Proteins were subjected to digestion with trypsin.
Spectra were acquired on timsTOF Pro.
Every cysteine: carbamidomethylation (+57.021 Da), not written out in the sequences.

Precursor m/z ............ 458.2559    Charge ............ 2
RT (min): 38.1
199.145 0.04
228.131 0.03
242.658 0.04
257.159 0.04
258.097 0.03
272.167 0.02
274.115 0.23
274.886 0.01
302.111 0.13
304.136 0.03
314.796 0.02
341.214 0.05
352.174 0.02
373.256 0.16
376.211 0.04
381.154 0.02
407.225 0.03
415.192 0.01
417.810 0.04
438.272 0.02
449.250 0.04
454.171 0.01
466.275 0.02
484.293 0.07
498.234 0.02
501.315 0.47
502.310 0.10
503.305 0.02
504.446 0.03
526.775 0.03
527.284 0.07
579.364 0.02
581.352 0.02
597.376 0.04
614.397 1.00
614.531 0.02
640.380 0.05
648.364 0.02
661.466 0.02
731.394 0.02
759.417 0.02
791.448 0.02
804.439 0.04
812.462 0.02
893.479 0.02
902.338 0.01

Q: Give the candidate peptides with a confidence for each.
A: DWLQVVR
Probability correct: 95%

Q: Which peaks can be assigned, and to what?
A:
internal-VV: 199.15
y2-NH3: 257.16
a2: 274.12
b2: 302.11
y3: 373.26
b3: 415.19
prec-H2O^2+: 449.25
y4-NH3: 484.29
y4: 501.32
y5-NH3: 597.38
y5: 614.40

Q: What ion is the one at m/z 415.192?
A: At m/z 415.192 the ion is b3, which denotes the first 3 residues (DWL), charge 1+.